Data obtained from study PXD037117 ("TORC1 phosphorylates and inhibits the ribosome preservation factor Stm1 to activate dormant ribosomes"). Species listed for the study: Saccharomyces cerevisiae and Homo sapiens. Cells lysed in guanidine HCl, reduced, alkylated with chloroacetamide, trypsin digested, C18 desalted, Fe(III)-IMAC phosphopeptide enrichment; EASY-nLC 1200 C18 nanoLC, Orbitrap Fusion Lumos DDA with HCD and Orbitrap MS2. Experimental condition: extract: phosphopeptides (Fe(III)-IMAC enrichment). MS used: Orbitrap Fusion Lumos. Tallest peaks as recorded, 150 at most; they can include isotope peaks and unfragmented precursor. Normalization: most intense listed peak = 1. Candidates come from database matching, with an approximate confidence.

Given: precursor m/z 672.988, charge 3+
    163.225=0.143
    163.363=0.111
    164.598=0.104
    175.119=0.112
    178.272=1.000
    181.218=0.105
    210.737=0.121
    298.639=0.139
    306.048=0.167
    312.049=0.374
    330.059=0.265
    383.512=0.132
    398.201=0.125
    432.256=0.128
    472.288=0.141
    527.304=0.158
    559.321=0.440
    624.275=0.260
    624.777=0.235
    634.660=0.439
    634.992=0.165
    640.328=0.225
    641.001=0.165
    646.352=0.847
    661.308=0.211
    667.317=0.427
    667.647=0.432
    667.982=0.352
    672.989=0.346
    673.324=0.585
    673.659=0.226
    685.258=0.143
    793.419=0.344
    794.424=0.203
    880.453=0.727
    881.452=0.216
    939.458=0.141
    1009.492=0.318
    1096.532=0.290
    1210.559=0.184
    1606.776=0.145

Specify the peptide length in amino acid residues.
It has 17 residues.

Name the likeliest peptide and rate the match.
QRNKS[+79.9663]INSESFSSPSLR (high); QRNKSINS[+79.9663]ESFSSPSLR (very low)

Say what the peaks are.
y6	646.352
y8	880.453
parent^3 M+1	673.324
y5	559.321
parent-NH3^3 M+1	667.647
parent-NH3^3	667.317
parent-NH3^3 M+2	667.982
parent^3	672.989
y7	793.419
y9	1009.492
y10	1096.532
parent^3 M+2	673.659
parent-H3PO4^3	640.328
y8 M+1	881.452
y7 M+1	794.424
y11	1210.559
b4	527.304
y4	472.288
y1	175.119

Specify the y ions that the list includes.
y1, y4, y5, y6, y7, y8, y9, y10 and y11.

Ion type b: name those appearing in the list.
b4.

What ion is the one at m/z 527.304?
It is b4 at m/z 527.304: the first 4 residues (QRNK), charge 1+.